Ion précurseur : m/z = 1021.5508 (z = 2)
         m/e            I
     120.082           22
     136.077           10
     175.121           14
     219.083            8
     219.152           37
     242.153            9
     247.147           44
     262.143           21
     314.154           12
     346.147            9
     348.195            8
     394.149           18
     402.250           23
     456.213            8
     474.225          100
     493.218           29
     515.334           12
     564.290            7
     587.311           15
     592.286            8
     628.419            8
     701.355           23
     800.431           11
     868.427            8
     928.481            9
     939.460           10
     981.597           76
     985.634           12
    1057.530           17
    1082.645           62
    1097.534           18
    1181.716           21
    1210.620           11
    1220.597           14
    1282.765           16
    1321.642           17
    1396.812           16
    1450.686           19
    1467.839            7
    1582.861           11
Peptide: MSIQDANTVTPQQLINIR, firm, 99%
Modifications: none; Intensity explained: 36%; Bond coverage: 12 of 17; Order not shown by the fragments: M1-S2, I3-Q4, P11-Q13, N16-I17
Peak identities: 981.60 -> y8, 1082.65 -> y9, 402.25 -> y3, 1181.72 -> y10, 1396.81 -> y12, 1282.77 -> y11, 175.12 -> y1, 515.33 -> y4, 314.15 -> b3-H2O, 1582.86 -> y14, 628.42 -> y5, 219.08 -> b2, 1467.84 -> y13

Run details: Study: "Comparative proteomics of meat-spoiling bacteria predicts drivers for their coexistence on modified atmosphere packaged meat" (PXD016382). Sample conditions: material: bacterial cells; medium: meat simulation medium; time: exponential growth phase. The digest was prepared with trypsin. The spectra come from Q Exactive HF-X, and fragmentation was by HCD.